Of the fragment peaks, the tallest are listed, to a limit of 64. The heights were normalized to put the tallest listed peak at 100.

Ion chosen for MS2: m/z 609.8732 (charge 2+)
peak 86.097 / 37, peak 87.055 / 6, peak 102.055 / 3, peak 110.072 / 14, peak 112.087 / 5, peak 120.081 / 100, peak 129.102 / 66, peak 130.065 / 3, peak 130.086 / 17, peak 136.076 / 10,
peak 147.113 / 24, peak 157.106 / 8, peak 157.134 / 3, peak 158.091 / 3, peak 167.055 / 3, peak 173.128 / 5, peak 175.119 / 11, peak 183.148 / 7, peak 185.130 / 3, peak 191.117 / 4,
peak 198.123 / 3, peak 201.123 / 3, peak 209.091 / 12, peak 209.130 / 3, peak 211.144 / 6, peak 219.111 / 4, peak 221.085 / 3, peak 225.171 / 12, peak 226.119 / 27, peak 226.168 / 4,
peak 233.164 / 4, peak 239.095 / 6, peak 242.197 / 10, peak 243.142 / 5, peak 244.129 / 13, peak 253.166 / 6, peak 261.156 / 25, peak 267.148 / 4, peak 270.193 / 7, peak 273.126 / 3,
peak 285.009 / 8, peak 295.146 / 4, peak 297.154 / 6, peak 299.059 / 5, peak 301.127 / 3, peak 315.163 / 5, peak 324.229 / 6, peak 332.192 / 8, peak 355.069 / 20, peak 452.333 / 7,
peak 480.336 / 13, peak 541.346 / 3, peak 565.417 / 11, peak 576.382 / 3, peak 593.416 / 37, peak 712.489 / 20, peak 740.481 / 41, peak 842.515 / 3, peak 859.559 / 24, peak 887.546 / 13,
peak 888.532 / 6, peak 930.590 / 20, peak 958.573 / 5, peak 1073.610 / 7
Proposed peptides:
  RIPILFFANK (0.99)
Modified residues: none; Chemical formula: C60H95N15O12; Monoisotopic mass: 1217.7285 Da; Mass error: +2.8 ppm; Bond coverage: 7 of 9; Protein's organism: Mus musculus; Neutral mass: 1217.732 Da
Interpreted peaks:
* 86.097 = Imm-L/I
* 87.055 = Imm-N
* 112.087 = Imm-R-NH3
* 120.081 = Imm-F
* 129.102 = y_1-H2O
* 130.086 = y_1-NH3
* 147.113 = y_1
* 183.148 = internal-IP-CO
* 191.117 = internal-FA-CO
* 211.144 = internal-IP
* 219.111 = internal-FA
* 242.197 = a_2
* 244.129 = y_2-NH3
* 253.166 = b_2-NH3
* 261.156 = y_2
* 267.148 = internal-FF-CO
* 270.193 = b_2
* 295.146 = internal-FF
* 315.163 = y_3-NH3
* 324.229 = internal-IPI
* 332.192 = y_3
* 452.333 = a_4
* 480.336 = b_4
* 565.417 = a_5
* 576.382 = b_5-NH3
* 593.416 = b_5
* 712.489 = a_6
* 740.481 = b_6
* 859.559 = a_7
* 887.546 = b_7
* 930.590 = a_8
* 958.573 = b_8

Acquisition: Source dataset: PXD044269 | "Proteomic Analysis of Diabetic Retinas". The biological material was derived from Mus musculus. Sample conditions: strain: C57BL/6J; material: retina; extract: global proteome (no glycan enrichment). Proteins were subjected to digestion with trypsin. Note that the data were acquired on LTQ Orbitrap Velos with HCD fragmentation.